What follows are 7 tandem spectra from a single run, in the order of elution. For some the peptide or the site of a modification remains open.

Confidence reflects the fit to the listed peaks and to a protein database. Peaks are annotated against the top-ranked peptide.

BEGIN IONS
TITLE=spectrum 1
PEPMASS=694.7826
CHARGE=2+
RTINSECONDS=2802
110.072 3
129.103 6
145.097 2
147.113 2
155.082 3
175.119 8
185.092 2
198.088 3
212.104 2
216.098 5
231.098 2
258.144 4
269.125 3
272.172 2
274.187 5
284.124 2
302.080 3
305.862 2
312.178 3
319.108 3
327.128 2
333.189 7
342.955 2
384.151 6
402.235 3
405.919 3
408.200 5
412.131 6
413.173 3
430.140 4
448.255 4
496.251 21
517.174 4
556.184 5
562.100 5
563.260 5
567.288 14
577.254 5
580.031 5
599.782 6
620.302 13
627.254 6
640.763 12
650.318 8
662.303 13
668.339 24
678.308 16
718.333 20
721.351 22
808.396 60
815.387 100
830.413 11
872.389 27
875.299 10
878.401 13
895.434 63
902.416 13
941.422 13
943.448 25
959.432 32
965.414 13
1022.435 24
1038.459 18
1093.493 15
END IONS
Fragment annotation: {"175.119": "y1", "302.080": "b3", "333.189": "y3", "412.131": "b4-H2O", "430.140": "b4", "496.251": "y4", "517.174": "b5", "556.184": "b6-H2O", "567.288": "y5", "650.318": "y6-H2O", "668.339": "y6", "808.396": "y8-CH4SO", "872.389": "y8", "875.299": "b9-H2O", "895.434": "y9-CH4SO", "941.422": "y9-H2O", "959.432": "y9"}
Assignment: C[+39.9949]ASQSGM[+15.9949]TAYGTR (0.70)

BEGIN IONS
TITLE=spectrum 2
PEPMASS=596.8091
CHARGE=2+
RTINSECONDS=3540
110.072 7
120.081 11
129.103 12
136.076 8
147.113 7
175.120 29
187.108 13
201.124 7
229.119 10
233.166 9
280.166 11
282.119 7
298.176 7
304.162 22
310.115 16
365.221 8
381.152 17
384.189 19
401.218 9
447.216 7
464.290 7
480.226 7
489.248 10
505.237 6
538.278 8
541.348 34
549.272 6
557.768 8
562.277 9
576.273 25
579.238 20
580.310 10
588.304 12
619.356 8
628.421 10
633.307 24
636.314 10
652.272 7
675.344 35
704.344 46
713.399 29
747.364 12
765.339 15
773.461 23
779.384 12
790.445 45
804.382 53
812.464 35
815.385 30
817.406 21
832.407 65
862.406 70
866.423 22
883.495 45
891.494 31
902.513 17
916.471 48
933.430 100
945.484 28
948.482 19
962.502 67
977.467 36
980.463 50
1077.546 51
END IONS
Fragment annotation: {"110.072": "imm. H", "175.120": "y1", "282.119": "a3", "310.115": "b3", "381.152": "b4", "480.226": "b5", "541.348": "y5", "588.304": "p-NH3^2", "652.272": "b7", "713.399": "y7", "812.464": "y8", "862.406": "b9", "883.495": "y9"}
Assignment: S[+27.9949]GHAVGDIPGVR (0.50); alternatively [+27.9949]-SGHAVGDIPGVR (0.30)
Localization is not certain.

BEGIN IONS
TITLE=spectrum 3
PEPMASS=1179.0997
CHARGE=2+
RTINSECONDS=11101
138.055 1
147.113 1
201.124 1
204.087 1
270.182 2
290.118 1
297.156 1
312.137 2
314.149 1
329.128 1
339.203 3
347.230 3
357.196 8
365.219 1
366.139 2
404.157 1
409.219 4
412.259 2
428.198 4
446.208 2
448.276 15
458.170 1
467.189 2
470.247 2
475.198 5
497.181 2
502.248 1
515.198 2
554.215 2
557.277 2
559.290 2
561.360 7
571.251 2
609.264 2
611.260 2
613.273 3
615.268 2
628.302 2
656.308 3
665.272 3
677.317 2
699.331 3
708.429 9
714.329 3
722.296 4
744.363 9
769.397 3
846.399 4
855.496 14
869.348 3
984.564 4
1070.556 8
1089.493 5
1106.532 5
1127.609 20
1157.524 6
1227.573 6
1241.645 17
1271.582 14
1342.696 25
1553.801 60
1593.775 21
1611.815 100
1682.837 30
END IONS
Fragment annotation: {"147.113": "y1", "201.124": "internal IS", "270.182": "b3", "290.118": "internal SMA", "339.203": "b4-H2O", "347.230": "y3", "404.157": "internal SMAN", "448.276": "y4", "470.247": "b5-H2O", "559.290": "b6", "561.360": "y5", "571.251": "internal PNTNGS", "656.308": "b7-NH3", "708.429": "y6", "744.363": "b8", "855.496": "y7", "1127.609": "y10", "1227.573": "b13", "1241.645": "y11", "1342.696": "y12", "1553.801": "y14", "1593.775": "y15-NH3"}
Assignment: GVISMANAGPNTNGSQFFITTVK at M+3 (0.55); alternatively GVISMANAGPN[+0.9840]TNGSQFFITTVK at M+2 (0.45)
A deamidated peptide is hard to tell from a heavier isotope of the unmodified one.

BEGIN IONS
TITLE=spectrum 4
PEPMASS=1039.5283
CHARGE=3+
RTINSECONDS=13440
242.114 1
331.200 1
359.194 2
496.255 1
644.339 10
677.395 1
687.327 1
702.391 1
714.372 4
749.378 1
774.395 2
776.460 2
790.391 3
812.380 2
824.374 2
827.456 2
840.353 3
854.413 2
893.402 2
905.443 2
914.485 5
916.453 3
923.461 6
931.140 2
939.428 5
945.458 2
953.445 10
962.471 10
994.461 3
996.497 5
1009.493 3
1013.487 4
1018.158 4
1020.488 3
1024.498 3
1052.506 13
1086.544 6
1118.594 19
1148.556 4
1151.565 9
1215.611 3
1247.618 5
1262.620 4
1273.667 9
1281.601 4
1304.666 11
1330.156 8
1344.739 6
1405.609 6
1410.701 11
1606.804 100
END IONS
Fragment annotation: {"242.114": "b3-H2O", "331.200": "a4", "359.194": "b4", "714.372": "y6", "827.456": "y7", "914.485": "y8", "945.458": "b10", "1118.594": "y10", "1215.611": "y23^2", "1247.618": "y11", "1410.701": "b15", "1606.804": "b17"}
Assignment: TTGVVLDSGDGVTHAVPVYEGFSLSHAIMR at M+1 (0.90)
Order not shown by the fragments: T1-V4, V5-D7, S8-D10, G11-A15, V16-P17, V18-Y19, G21-F22, S25-R30

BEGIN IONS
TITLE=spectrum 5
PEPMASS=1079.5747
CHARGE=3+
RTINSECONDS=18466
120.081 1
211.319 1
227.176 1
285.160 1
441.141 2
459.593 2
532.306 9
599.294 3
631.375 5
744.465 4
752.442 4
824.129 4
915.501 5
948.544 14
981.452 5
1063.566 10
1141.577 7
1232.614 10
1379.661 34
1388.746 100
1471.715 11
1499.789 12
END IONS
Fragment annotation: {"120.081": "imm. F", "227.176": "internal LI", "532.306": "y6", "631.375": "y7", "744.465": "y8", "948.544": "y10", "1063.566": "y11", "1232.614": "b13-H2O", "1379.661": "b14", "1388.746": "y14", "1499.789": "y15-NH3"}
Assignment: IVYGGSVNASNSTELILQPDLDGFLVGGASLK at M+2 (0.55)

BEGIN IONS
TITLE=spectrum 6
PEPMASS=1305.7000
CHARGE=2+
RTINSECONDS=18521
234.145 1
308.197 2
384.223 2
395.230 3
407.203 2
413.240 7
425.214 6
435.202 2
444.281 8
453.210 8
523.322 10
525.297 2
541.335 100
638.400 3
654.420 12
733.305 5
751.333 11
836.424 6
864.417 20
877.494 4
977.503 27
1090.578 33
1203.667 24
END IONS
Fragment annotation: {"234.145": "y2", "308.197": "internal LPP", "395.230": "internal PPLS", "425.214": "a4", "435.202": "b4-H2O", "444.281": "y4", "453.210": "b4", "523.322": "y5-H2O", "541.335": "y5", "654.420": "y6", "751.333": "b7", "836.424": "a8", "864.417": "b8", "977.503": "b9", "1090.578": "b10", "1203.667": "b11"}
Assignment: VDTHPSNIILLTC[+57.0215]DAFGVLPPLSK at M+3 (0.90)
Order not shown by the fragments: V1-H4, P5-N7, T12-V18, P21-L22, S23-K24

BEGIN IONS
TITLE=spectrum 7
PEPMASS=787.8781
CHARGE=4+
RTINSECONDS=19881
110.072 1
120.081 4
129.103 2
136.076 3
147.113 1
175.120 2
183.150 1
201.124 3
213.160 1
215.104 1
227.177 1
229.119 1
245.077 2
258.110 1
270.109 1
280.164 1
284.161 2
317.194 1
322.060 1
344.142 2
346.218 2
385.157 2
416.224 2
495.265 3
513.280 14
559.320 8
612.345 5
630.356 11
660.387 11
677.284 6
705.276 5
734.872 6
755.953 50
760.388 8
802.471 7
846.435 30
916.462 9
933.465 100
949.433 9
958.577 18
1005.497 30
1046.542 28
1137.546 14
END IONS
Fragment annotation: {"110.072": "imm. H", "120.081": "imm. F", "136.076": "imm. Y", "175.120": "y1", "201.124": "internal IS", "213.160": "internal LV", "215.104": "internal DV", "245.077": "internal DE", "258.110": "internal EQ", "280.164": "y5^2", "317.194": "y3", "559.320": "y5", "612.345": "y6-H2O", "630.356": "y6", "677.284": "b6", "846.435": "y8", "933.465": "y9", "1005.497": "y18^2", "1046.542": "y10"}
Assignment: ADVDEFPGVAHLVSDEYEQISSEALEAAR at M+1 (0.90)
Order not shown by the fragments: A1-F6, P7-H11, L12-Q19, S22-E23, L25-E26

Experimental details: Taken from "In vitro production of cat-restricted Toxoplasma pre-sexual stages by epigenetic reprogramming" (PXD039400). The study covers Homo sapiens and Toxoplasma gondii RH. The sample: strain: RH AP2XII-1 mAID / AP2XI-2 mAID; material: infected human foreskin fibroblast cells; genotype: AP2XII-1 and AP2XI-2 conditional double knockdown (auxin-inducible degron); treatment: indole-3-acetic acid (AP2 depletion); time: 48 h; medium: DMEM with 10% fetal bovine serum. The peptides result from digestion with trypsin. The data come from Q Exactive HF.